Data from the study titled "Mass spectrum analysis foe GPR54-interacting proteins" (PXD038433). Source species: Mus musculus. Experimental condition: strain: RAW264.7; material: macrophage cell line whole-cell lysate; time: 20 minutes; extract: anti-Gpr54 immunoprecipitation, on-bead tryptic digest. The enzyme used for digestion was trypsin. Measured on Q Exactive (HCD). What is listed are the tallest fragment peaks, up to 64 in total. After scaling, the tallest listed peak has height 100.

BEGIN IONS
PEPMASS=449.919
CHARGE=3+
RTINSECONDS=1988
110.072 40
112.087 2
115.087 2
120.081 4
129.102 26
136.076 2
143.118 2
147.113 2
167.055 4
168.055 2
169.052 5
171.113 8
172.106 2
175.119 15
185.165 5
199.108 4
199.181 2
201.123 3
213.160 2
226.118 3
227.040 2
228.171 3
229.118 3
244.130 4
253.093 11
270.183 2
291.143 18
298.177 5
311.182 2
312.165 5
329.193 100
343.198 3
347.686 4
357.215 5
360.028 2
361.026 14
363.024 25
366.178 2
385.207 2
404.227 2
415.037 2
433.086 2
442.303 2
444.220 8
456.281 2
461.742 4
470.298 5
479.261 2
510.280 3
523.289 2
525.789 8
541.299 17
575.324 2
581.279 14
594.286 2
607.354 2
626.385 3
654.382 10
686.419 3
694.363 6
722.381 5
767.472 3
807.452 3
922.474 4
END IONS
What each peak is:
175.119: y1
329.193: y3
444.220: y4
581.279: y5
291.143: y5(2+)
694.363: y6
347.686: y6(2+)
807.452: y7
404.227: y7(2+)
922.474: y8
461.742: y8(2+)
525.789: y9(2+)
575.324: y10(2+)
199.108: b2
298.177: b3
541.299: b5
654.382: b6
767.472: b7
510.280: b9(2+)
311.182: y3-H2O
312.165: y3-NH3
523.289: b5-H2O
171.113: a2
270.183: a3
626.385: a6
185.165: internal-IV-CO
201.123: internal-DI-CO
213.160: internal-IV
228.171: internal-VK
229.118: internal-DI
244.130: internal-KD
253.093: internal-HD
343.198: internal-VKD
357.215: internal-KDI
366.178: internal-IHD
456.281: internal-IVKD
470.298: internal-KDII
479.261: internal-DIIH
110.072: Imm-H
112.087: Imm-R-NH3
What it could be: {"(fo)-GIVKDIIHDPGR": 0.85}
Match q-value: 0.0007